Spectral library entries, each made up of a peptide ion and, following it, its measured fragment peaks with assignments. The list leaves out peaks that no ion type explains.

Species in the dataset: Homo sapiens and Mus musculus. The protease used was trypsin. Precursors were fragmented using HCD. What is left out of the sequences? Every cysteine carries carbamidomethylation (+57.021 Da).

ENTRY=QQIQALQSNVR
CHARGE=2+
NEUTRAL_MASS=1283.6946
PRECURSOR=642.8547
m/z (Th), norm. int., ion
175.119, 999, y(1)
787.442, 991, y(7)
915.500, 986, y(8)
633.852, 925, precursor-H2O^2+
1028.587, 787, y(9)
239.114, 716, b(2)-H2O
240.098, 680, b(2)-NH3
716.405, 662, y(6)
257.125, 579, b(2)
603.321, 547, y(5)
101.071, 525, a(1)
353.181, 476, b(3)-NH3
475.263, 411, y(4)
481.242, 250, b(4)-NH3
898.471, 249, y(8)-NH3
552.279, 238, b(5)-NH3
370.209, 214, b(3)
158.093, 201, y(1)-NH3
352.197, 176, b(3)-H2O
313.188, 144, int. IQA
//
Confidence: 99%

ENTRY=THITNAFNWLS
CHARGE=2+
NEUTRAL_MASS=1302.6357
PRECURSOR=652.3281
m/z (Th), norm. int., ion
159.092, 999, Imm-W
120.081, 987, Imm-F
899.437, 326, b(8)
110.072, 177, Imm-H
638.325, 168, b(6)
201.124, 164, y(2)-H2O
239.115, 158, b(2)
785.394, 151, b(7)
1085.518, 103, b(9)
352.198, 101, b(3)
219.134, 75, y(2)
1057.527, 52, a(9)
567.290, 50, b(5)
//
Confidence: 99%

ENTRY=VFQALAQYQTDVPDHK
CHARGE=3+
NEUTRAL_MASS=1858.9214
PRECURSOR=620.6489
m/z (Th), norm. int., ion
120.081, 999, Imm-F
136.076, 751, Imm-Y
219.150, 424, a(2)
496.253, 380, y(4)
147.113, 305, y(1)
101.072, 305, Imm-Q
129.103, 281, y(1)-H2O
284.171, 205, y(2)
200.104, 188, y(3)^2+
110.072, 174, Imm-H
811.395, 152, y(7)
247.144, 152, b(2)
130.087, 140, y(1)-NH3
313.188, 97, int. QAL
595.321, 88, y(5)
350.148, 80, int. PDH
1102.513, 79, y(9)
375.203, 75, b(3)
347.171, 65, int. FQA
478.241, 64, y(4)-H2O
922.436, 61, y(8)-NH3
710.351, 54, y(6)
266.161, 53, y(2)-H2O
446.241, 49, b(4)
939.455, 48, y(8)
//
Confidence: 99%